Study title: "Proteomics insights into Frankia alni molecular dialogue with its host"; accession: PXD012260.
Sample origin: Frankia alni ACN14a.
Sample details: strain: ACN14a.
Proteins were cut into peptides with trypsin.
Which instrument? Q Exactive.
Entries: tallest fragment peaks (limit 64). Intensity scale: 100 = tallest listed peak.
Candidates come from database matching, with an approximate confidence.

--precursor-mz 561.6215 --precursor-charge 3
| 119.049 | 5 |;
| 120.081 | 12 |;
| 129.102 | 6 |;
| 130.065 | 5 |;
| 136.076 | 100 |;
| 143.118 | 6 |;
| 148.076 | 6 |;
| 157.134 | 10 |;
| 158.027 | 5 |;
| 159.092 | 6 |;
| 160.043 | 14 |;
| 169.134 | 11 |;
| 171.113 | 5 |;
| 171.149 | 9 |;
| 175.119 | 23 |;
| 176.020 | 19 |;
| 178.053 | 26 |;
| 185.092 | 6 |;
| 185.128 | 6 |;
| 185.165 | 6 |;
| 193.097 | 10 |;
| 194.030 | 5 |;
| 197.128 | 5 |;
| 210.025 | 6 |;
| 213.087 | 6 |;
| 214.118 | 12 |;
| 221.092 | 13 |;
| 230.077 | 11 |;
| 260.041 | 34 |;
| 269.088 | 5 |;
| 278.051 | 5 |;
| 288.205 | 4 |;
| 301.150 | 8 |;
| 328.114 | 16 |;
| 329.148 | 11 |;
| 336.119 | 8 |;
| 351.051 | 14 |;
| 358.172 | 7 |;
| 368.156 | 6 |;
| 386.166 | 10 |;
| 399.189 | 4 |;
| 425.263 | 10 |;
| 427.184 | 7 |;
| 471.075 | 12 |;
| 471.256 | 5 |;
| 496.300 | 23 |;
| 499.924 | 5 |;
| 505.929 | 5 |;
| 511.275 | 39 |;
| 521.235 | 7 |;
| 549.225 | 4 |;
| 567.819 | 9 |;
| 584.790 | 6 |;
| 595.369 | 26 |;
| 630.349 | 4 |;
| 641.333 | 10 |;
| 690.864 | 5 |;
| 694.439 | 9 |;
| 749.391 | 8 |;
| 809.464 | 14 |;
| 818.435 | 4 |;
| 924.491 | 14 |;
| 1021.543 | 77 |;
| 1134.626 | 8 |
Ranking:
1. YGDGGVIPDDVVAHLR: 99%
Modifications: none
Elemental formula: C74H115N21O24
Theoretical neutral mass: 1681.8424 Da
Share of listed intensity explained: 60%
Bond coverage: 12 of 15
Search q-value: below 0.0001
Source protein: Regulatory protein (FRAAL4166, Q0RI63)
Protein positions: 256-271
Neutral mass: 1681.843 Da
Interpreted peaks: [(136.08, "immonium Y"), (1021.54, "y9"), (511.28, "y9++"), (595.37, "y5"), (175.12, "y1"), (496.30, "y4"), (328.11, "PDD internal"), (809.46, "y7"), (924.49, "y8"), (221.09, "b2"), (214.12, "GGV internal"), (230.08, "GDG internal"), (329.15, "DGGV internal"), (425.26, "y3"), (193.10, "a2"), (694.44, "y6"), (567.82, "y10++"), (336.12, "b3"), (1134.63, "y10"), (427.18, "PDDV internal"), (521.24, "a6"), (213.09, "PD internal"), (143.12, "VA-CO internal"), (185.09, "PD-CO internal"), (171.11, "VA internal"), (549.23, "b6"), (288.21, "y2")]